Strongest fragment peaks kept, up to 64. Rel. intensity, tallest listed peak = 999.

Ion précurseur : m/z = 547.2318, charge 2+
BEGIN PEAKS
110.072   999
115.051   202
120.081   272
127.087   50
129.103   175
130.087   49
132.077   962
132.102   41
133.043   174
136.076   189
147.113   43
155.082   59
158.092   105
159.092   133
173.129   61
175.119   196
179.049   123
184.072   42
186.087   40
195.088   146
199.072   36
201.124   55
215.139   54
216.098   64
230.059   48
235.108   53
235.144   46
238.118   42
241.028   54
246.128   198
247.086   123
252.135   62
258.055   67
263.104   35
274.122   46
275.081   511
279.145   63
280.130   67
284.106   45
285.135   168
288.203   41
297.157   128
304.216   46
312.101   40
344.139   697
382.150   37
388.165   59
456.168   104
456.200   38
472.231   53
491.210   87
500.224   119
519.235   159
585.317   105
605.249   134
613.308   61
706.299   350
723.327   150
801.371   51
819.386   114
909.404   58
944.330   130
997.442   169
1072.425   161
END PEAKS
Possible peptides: {"NC[Carbamidomethyl]LTNFHGM": "99%"}
Mods: carbamidomethylation on C2
Formula: C45H68N14O14S2
Ion assignments: 344.14 is y(3), 491.21 is y(4), 605.25 is y(5), 706.30 is y(6), 819.39 is y(7), 275.08 is b(2), 388.17 is b(3), 801.37 is y(7)-H2O, 258.06 is b(2)-NH3, 247.09 is a(2), 456.20 is int. NFHG, 500.22 is int. TNFH, 110.07 is imm. H, 120.08 is imm. F, 133.04 is imm. C(cam)

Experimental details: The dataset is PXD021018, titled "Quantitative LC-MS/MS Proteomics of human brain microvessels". Species: Homo sapiens. The sample: material: brain microvessels; extract: tryptic peptides (FASP). The peptides result from digestion with trypsin. Fragmentation by HCD; spectra measured on Q Exactive HF.